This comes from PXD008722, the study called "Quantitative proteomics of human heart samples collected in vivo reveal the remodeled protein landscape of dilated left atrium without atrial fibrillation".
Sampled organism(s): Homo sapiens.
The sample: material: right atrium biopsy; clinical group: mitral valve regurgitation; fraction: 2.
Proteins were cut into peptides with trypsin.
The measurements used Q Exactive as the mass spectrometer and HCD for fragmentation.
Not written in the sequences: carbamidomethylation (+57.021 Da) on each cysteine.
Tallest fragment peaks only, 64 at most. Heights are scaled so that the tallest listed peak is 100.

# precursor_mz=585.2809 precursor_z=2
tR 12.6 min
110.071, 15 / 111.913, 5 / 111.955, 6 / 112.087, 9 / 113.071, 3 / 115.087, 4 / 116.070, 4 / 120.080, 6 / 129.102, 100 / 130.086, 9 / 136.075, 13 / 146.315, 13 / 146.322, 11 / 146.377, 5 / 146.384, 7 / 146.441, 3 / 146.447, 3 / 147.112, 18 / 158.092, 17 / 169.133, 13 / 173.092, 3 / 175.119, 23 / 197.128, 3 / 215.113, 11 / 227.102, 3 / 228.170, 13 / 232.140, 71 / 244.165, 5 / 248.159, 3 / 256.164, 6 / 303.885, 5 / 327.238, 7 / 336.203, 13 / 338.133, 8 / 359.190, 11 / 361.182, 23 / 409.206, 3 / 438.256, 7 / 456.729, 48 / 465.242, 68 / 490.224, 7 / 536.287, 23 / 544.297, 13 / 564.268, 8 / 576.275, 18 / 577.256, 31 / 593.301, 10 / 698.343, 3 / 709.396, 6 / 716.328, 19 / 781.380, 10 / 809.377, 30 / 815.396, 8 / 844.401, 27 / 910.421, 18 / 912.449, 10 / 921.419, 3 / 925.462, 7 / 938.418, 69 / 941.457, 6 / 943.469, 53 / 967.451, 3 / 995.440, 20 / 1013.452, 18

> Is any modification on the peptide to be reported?
Yes. To be listed: cyclisation to pyroglutamate on the N-terminus.

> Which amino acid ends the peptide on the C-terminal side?
Arginine, R.

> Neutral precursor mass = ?
Computed: 1168.547 Da. Method: (m/z − 1.00728) × 2.

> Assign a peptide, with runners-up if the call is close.
1) [Gln->pyro-Glu]-QEPVRSEEGR (99%)

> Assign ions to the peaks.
{"y1 +R": 175.119, "y2 +G": 232.140, "y3 +E": 361.182, "y4 +E": 490.224, "y5 +S": 577.256, "y8^2 +PVR": 465.242, "b3 +[Gln->pyro-Glu]-QEP": 338.133, "b5 +VR": 593.301, "b7 +SE": 809.377, "b8 +E": 938.418, "b9 +G": 995.440, "y1-17": 158.092, "y2-17": 215.113, "y6-17": 716.328, "y7-17": 815.396, "y8-17": 912.449, "y8-17^2": 456.729, "a7": 781.380, "a8": 910.421, "a9": 967.451, "p-18^2": 576.275, "int PV-28": 169.133, "int PV": 197.128, "int EP": 227.102, "int PVRSEE": 698.343, "Imm-R-17": 112.087}

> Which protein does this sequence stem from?
Rho-related GTP-binding protein RhoC (RHOC, P08134), residues 136 to 145.